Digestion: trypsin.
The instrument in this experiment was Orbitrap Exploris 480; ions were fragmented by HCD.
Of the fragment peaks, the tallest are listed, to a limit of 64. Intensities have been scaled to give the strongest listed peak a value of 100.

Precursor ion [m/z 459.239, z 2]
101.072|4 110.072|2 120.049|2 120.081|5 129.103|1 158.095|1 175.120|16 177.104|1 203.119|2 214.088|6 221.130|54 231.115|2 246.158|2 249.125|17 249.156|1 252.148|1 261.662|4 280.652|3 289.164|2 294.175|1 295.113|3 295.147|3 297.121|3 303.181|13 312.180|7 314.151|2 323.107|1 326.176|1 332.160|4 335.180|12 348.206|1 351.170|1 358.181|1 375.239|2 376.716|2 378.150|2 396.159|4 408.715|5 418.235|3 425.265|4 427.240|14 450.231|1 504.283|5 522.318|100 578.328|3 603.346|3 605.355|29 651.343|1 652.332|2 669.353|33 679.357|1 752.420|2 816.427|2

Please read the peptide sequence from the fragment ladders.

In neutral form, the 2+ precursor at m/z 459.239 has a mass of 916.463 Da.

y series from the C-terminal end, starting value H2O + H+ (19.018):
y1 175.120: +156.102 = R
y2 312.180: +137.060 = H
y3 425.265: +113.085 = L/I
y4 522.318: +97.053 = P
y5 669.353: +147.035 = M(+15.99)
y6 816.427: +147.074 = F
Whole peptide (MH+) minus the last y ion: 101.04 = T

From a start of one proton (1.007), the b ions read from the N-terminal end:
b2 249.125: +248.118 = tentatively F + T, order unknown
b3 396.159: +147.034 = M(+15.99)

The sequence assigned to this spectrum is TFM[Oxidation]PIHR, and its computed mass is 916.459 Da. Caveat: nothing in these steps tells L from I.

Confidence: 99%
What each peak is: y1 at 175.120 | y2 at 312.180 | y3 at 425.265 | y4 at 522.318 | y4^2 at 261.662 | y5 at 669.353 | y5^2 at 335.180 | y6 at 816.427 | y6^2 at 408.715 | b2 at 249.125 | b3 at 396.159 | y1-NH3 at 158.095 | y5-CH4SO at 605.355 | y5-NH3 at 652.332 | y5-CH4SO^2 at 303.181 | y6-CH4SO at 752.420 | y6-CH4SO^2 at 376.716 | b2-H2O at 231.115 | b3-CH4SO at 332.160 | b3-H2O at 378.150 | b6-CH4SO at 679.357 | a2 at 221.130 | precursor-CH4SO^2 at 427.240 | precursor-H2O^2 at 450.231 | internal FM[Oxidation] at 295.113 | internal PIH at 348.206 | internal M[Oxidation]PI at 358.181 | imm(H) at 110.072 | imm(F) at 120.081